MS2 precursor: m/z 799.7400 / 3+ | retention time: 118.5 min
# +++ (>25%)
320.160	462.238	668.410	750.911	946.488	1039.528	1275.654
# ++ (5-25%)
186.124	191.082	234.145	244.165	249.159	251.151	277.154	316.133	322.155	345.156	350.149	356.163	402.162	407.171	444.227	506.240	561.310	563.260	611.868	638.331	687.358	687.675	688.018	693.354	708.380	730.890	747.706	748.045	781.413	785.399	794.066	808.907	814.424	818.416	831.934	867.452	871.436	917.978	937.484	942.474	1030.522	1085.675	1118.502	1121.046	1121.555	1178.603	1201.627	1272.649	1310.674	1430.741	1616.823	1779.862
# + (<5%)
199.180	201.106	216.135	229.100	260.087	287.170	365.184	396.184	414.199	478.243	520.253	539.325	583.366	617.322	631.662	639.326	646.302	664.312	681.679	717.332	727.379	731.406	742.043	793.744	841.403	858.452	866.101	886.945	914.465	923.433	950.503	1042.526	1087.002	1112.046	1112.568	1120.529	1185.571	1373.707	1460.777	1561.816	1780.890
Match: (carb)-IYWGTATTGKPHVAYFVPMSK
Chance of being right: 0.99
Mods: carbamylation on the N-terminus
Calculated monoisotopic mass: 2396.1987 Da
Error: -0.2 ppm
Bonds covered: 17 of 20
Precursor neutral mass: 2396.198 Da
Identified fragments:
ion	m/z
y2	234.145
y3	365.184
y4	462.238
y5	561.310
y6	708.380
y7	871.436
y8	942.474
y10	1178.603
y11	1275.654
y11++	638.331
y13	1460.777
y13++	730.890
y14	1561.816
y14++	781.413
y15++	831.934
y16++	867.452
y17++	917.978
y18++	946.488
y19++	1039.528
y19+++	693.354
y20+++	747.706
b2	320.160
b3	506.240
b4	563.260
b5	664.312
y2-H2O	216.135
y4-H2O	444.227
y16-H2O++	858.452
y18-H2O++	937.484
y19-H2O++	1030.522
y20-H2O++	1112.046
b5-H2O	646.302
b6-H2O	717.332
a3	478.243
precursor-NH3+++	794.066
int. GK	186.124
int. PM-CO	201.106
int. PM	229.100
int. TGK	287.170
int. PMS	316.133
int. YW-CO	322.155
int. WGT	345.156
int. YW	350.149
int. YWG	407.171
y20+++ iso1	748.045

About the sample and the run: The sample material stems from Homo sapiens. Conditions of this sample: run type: fraction series; material: cell lysate tryptic digest; method: 2D SCX-RP UHPLC-MS/MS, long gradients; fraction: SCX 500 mM salt step. Protein digestion was performed with trypsin. Frag. method: HCD.